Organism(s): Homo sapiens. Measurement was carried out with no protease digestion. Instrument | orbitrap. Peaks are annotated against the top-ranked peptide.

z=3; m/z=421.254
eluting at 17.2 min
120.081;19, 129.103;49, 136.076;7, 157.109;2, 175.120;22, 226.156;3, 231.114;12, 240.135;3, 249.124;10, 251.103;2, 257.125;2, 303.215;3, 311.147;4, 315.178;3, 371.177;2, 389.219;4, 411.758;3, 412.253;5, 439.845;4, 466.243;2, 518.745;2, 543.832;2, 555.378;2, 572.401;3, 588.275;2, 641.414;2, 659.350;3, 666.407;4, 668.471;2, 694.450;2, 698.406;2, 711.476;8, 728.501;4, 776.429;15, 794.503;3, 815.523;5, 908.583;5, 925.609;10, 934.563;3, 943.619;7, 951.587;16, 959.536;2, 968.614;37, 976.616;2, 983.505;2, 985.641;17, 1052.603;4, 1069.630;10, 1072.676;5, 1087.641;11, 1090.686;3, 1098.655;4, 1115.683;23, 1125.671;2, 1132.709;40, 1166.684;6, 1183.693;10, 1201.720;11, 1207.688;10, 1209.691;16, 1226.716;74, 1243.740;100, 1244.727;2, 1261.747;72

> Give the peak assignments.
y1 (175.120); y2 (303.215); y4 (572.401); y5 (728.501); y7 (985.641); y8 (1132.709); b8 (1087.641); y1-H2O (157.109); y4-NH3 (555.378); y5-NH3 (711.476); y7-NH3 (968.614); y8-NH3 (1115.683); b8-H2O (1069.630); a2 (249.124); precursor (1261.747); imm(F) (120.081)

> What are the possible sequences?
* EFKERLRKR: 99%